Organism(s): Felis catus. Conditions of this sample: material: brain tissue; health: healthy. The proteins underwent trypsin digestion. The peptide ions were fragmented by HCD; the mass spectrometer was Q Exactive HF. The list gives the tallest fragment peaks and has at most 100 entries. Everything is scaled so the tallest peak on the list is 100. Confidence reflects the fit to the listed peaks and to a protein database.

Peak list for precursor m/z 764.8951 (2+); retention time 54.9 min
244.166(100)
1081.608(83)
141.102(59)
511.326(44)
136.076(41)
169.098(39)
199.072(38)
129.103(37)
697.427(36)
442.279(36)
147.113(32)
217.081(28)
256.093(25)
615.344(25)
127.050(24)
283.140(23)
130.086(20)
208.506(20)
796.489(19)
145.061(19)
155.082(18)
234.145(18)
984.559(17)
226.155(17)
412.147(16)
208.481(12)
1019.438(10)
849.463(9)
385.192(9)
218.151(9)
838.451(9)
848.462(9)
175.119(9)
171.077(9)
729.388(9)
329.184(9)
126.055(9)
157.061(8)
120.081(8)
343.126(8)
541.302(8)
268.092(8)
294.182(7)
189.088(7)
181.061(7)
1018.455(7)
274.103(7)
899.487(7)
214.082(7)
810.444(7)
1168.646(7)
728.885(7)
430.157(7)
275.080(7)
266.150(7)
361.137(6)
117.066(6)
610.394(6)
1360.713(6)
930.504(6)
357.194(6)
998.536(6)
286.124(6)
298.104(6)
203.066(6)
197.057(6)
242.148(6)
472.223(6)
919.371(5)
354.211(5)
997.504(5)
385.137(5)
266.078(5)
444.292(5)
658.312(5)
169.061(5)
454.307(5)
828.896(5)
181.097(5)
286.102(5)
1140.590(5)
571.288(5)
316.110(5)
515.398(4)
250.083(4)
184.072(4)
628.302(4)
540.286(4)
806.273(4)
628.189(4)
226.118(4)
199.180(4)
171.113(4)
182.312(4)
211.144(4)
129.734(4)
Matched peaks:
* 147.11 = y1 +K
* 244.17 = y2 +P
* 454.31 = y4 +PI
* 511.33 = y5 +G
* 610.39 = y6 +V
* 697.43 = y7 +S
* 796.49 = y8 +V
* 984.56 = y10 +GM
* 1081.61 = y11 +P
* 541.30 = y11^2
* 1168.65 = y12 +S
* 145.06 = b2 +GS
* 274.10 = b3 +E
* 361.14 = b4 +S
* 919.37 = b10
* 1018.46 = b11 +V
* 129.10 = y1-H2O
* 130.09 = y1-NH3
* 226.16 = y2-H2O
* 127.05 = b2-H2O
* 256.09 = b3-H2O
* 343.13 = b4-H2O
* 430.16 = b5-H2O
* 117.07 = a2
* 286.12 = int(PGM)
* 385.19 = int(PGMV)
* 472.22 = int(PGMVS)
* 571.29 = int(PGMVSV)
Top candidate: GSESSPGMVSVGPIPK, probability 99%
Modified residues: none; Monoisotopic mass: 1527.7603 Da; Bonds covered: 12 of 15; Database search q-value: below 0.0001; From protein: Protein tyrosine phosphatase receptor type N (PTPRN, A0ABI7ZVX2); Position in protein: 222-237; Measured neutral mass: 1527.776 Da